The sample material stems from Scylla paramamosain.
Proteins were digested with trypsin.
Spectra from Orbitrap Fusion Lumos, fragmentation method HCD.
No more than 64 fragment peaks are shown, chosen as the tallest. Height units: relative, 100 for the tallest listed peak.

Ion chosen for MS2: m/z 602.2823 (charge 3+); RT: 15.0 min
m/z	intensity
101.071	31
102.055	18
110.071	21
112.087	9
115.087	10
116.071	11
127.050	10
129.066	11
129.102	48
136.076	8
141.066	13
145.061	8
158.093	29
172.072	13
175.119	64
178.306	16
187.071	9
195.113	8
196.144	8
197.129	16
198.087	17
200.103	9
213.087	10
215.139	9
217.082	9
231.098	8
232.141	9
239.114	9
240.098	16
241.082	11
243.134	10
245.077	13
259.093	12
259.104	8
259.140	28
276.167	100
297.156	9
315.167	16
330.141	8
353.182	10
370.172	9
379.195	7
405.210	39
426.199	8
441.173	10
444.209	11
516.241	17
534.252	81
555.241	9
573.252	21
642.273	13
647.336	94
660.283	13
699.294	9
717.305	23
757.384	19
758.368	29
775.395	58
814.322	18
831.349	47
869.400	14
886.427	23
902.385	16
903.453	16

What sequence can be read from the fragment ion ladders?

Taking the precursor at m/z 602.2823 with its charge of 3+, we get a neutral mass of 1803.825 Da.

y ions read from the C-terminal end; the starting point is water plus a proton (19.018):
y1 175.119: +156.101 = R
y2 276.167: +101.048 = T
y3 405.210: +129.043 = E
y4 534.252: +129.042 = E
y5 647.336: +113.084 = L/I
y6 775.395: +128.059 = Q
y7 903.453: +128.058 = Q
Delta mass, final y ion to intact peptide (MH+): 901.38 = an unassigned stretch

b series, N-terminal residue first, counted from a proton (1.007):
b 315.167: +314.160 = maybe K + W; order not shown
b 444.209: +129.042 = E
b 573.252: +129.043 = E
b 660.283: +87.031 = S
b 717.305: +57.022 = G
b 831.349: +114.044 = N
b 902.385: +71.036 = A

Sequence with mass gaps: [314.160 Da]EESGNAQQLEETR. L is written for L/I.

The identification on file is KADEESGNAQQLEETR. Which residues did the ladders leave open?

Gap 314.160 -> KAD (314.159)
Peptide mass: 1803.823 Da (calculated).

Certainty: confident
Ion assignments: y1 = 175.119, y2 = 276.167, y3 = 405.210, y4 = 534.252, y5 = 647.336, y6 = 775.395, y7 = 903.453, b3 = 315.167, b4 = 444.209, b5 = 573.252, b6 = 660.283, b7 = 717.305, b8 = 831.349, b9 = 902.385, y1-NH3 = 158.093, y2-NH3 = 259.140, y4-H2O = 516.241, y6-H2O = 757.384, y6-NH3 = 758.368, y6-H2O^2 = 379.195, y7-NH3 = 886.427, b3-H2O = 297.156, b4-H2O = 426.199, b5-H2O = 555.241, b6-H2O = 642.273, b7-H2O = 699.294, b8-NH3 = 814.322, internal SG-H2O = 127.050, internal SG = 145.061, internal GN = 172.072, internal AD = 187.071, internal AQ = 200.103, internal ET-H2O = 213.087, internal LE-CO = 215.139, internal ES = 217.082, internal ET = 231.098, internal EE-H2O = 241.082, internal LE = 243.134, internal DE = 245.077, internal EE = 259.093, internal SGN = 259.104, internal SGNA = 330.141, imm. Q = 101.071, imm. E = 102.055, imm. R-NH3 = 112.087